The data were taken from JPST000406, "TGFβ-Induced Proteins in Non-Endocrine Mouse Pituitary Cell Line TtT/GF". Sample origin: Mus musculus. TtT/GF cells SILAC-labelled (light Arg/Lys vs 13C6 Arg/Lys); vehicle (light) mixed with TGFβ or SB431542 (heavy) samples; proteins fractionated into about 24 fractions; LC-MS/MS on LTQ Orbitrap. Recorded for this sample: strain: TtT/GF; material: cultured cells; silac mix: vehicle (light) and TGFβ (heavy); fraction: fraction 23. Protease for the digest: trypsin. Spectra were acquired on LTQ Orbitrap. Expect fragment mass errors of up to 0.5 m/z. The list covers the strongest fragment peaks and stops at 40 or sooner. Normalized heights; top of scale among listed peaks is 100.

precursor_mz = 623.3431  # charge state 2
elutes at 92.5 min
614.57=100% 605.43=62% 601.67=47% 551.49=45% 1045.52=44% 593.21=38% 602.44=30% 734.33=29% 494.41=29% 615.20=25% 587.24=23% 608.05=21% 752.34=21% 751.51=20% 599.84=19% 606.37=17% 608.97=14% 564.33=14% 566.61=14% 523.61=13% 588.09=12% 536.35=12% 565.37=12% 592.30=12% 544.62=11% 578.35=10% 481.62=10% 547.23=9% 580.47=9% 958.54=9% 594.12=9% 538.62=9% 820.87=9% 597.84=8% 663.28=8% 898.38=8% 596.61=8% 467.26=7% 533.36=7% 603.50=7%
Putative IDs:
#1 TVFFWAPIMK(+6) (confidence 99%)
Mods: a heavy SILAC label on K10; Theoretical neutral mass: 1244.6723 Da; Bond coverage: 4 of 9; Protein match: Mitochondrial pyruvate carrier 2 (Mpc2, Q9D023); Neutral mass: 1244.672 Da; Order taken from the database: T1-V2, W5-A6, P7-K10
Annotated peaks: 614.57 parent-H2O++; 1045.52 y8+; 734.33 b6-H2O+ or y6-NH3+; 494.41 y4+; 752.34 b6+; 751.51 y6+; 663.28 b5-H2O+; 898.38 y7+; 467.26 a4+